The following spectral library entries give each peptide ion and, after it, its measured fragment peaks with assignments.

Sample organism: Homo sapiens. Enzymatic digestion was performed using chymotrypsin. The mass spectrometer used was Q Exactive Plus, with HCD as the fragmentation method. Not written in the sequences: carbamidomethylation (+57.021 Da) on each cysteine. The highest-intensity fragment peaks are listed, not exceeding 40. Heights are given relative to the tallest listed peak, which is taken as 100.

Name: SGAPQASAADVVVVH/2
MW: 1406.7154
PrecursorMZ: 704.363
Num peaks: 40
101.071 17 imm Q
102.055 10
110.072 27 imm H
115.087 27
120.081 13
129.102 42
136.076 14
145.061 19 b2
156.077 87 y1
166.086 10
182.081 10
198.124 18 int(PQ-CO)
201.087 10
210.025 23
216.097 15 b3
226.118 93 int(PQ)
243.135 10
255.145 43 y2
297.155 40 int(APQ)
354.214 25 y3
355.162 10
453.281 11 y4
454.229 23
512.247 11 b6
530.320 16
543.277 10
588.311 18 y12-NH3++
596.820 100 y12++
641.286 10
642.349 11
667.382 10 y6
668.363 10
713.384 11
738.416 23 y7
809.453 17 y8
839.427 15
896.483 40 y9
938.493 13
967.520 57 y10
1028.533 11
P(correct): 0.99

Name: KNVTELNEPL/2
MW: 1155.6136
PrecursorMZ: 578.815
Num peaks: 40
102.055 6 imm E
120.081 4
129.102 15
132.102 8 y1
133.061 3
136.076 9
159.076 4
165.054 5
169.133 3
182.081 16
189.123 4
209.092 3
228.133 3 int(LN)
229.154 100 y2
231.097 3 int(TE)
240.133 2
244.091 3 int(NE)
276.065 3
283.129 8
284.127 4
324.201 2 b3-H2O
342.214 4 b3
357.176 3 int(ELN)
443.261 3 b4
554.287 2 b5-H2O
572.304 7 b5
631.344 2
685.388 5 b6
742.345 11
744.427 3
782.400 3 b7-NH3
799.433 7 b7
800.414 2
855.443 4
873.469 3
893.425 3
900.466 3
910.448 2
911.445 9 b8-NH3
928.469 15 b8
P(correct): 0.99

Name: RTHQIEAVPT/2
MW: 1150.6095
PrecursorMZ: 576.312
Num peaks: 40
100.835 3
103.946 3
110.072 2 imm H
116.071 2
129.102 9
199.107 5 y2-H2O
201.123 2
210.025 10
217.118 100 y2
229.154 19
262.140 5
263.139 2
304.685 4
316.095 2
318.682 6 b5++
369.206 2
383.203 24 b6++
395.214 2 b3
410.211 2 b7-NH3++
418.722 42 b7++
454.259 3
468.253 3 b8++
474.669 2
523.272 3 b4
635.314 2
636.361 2 b5
689.336 2
736.367 4
765.396 7 b6
808.444 4 a7
818.389 2
819.413 2 b7-NH3
836.436 22 b7
841.321 3
859.328 2
864.454 2
905.321 7
907.509 43 a8
923.317 3
935.504 51 b8
P(correct): 0.99